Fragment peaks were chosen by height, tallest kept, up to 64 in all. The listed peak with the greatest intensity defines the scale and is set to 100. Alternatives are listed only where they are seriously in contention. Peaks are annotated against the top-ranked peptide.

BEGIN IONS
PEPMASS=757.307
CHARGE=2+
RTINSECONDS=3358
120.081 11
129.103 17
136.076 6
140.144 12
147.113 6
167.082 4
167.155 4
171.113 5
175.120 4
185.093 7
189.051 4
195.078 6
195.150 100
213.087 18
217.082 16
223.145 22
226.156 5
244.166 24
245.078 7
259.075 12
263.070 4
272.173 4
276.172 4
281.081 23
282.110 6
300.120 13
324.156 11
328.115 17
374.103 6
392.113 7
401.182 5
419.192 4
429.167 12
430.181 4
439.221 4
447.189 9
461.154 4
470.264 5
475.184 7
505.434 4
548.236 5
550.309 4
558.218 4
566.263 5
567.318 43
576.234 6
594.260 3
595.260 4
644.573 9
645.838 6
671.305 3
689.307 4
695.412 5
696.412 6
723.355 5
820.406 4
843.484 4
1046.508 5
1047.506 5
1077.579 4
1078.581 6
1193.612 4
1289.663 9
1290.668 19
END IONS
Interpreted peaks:
y2 +M(ox)D 281.081
b4 429.167
b5 +F 576.234
b6 +L 689.307
y2-CH4SO 217.082
y2-H2O 263.070
y3-H2O 392.113
y4-CH4SO 461.154
b5-H2O 558.218
b6-H2O 671.305
a2 171.113
a5 548.236
F immonium 120.081
Best candidate: TPDDFLNSVDEM(ox)D, 80%

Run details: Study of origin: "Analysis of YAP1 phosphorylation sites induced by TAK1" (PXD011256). The origin of the sample is Homo sapiens. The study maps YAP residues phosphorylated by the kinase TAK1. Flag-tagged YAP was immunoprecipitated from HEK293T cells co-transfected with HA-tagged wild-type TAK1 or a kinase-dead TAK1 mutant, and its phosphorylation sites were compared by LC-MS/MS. The sample: strain: HEK293T; material: cells; genotype: Flag-YAP with HA-TAK1 kinase-dead overexpression; extract: anti-Flag immunoprecipitate (YAP). The digest was prepared with trypsin. Run on LTQ Orbitrap Elite, fragmented with HCD.